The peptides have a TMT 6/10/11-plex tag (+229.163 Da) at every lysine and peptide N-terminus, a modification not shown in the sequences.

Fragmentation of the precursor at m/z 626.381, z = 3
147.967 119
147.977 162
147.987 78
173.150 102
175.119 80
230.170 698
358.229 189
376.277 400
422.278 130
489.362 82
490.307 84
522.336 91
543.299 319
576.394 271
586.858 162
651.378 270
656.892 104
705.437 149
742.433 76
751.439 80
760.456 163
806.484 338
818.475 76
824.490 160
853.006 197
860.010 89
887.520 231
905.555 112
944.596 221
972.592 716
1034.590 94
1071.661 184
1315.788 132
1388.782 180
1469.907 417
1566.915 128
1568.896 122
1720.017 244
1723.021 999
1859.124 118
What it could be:
1) QKQEVTESLK: secure
Mods: only the fixed ones | Theoretical neutral mass: 1876.1238 Da | Share of listed intensity explained: 53% | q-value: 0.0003 | Protein match: A-kinase anchoring protein 9 (AKAP9, A0A8C0T9C7) | Taxon: Canis lupus
Assigned peaks:
147.967 119 ?
147.977 162 ?
147.987 78 ?
173.150 102 ?
175.119 80 ?
230.170 698 whole tag
358.229 189 b1
376.277 400 y1
422.278 130 b3 2+
489.362 82 y2
490.307 84 ?
522.336 91 ?
543.299 319 ?
576.394 271 y3
586.858 162 b6 2+
651.378 270 b7 2+
656.892 104 ?
705.437 149 y4
742.433 76 b9-H2O 2+
751.439 80 b9 2+
760.456 163 y9 2+
806.484 338 y5
818.475 76 ?
824.490 160 ?
853.006 197 ?
860.010 89 ?
887.520 231 ?
905.555 112 y6
944.596 221 a4
972.592 716 b4
1034.590 94 y7
1071.661 184 b5
1315.788 132 ?
1388.782 180 b8
1469.907 417 ?
1566.915 128 ?
1568.896 122 ?
1720.017 244 ?
1723.021 999 ?
1859.124 118 ?

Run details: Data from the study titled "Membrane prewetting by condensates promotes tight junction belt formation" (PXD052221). This sample is of Canis lupus familiaris origin. Conditions of this sample: strain: MDCK-II. Cleavage enzyme: trypsin. Instrument | Orbitrap Fusion Lumos.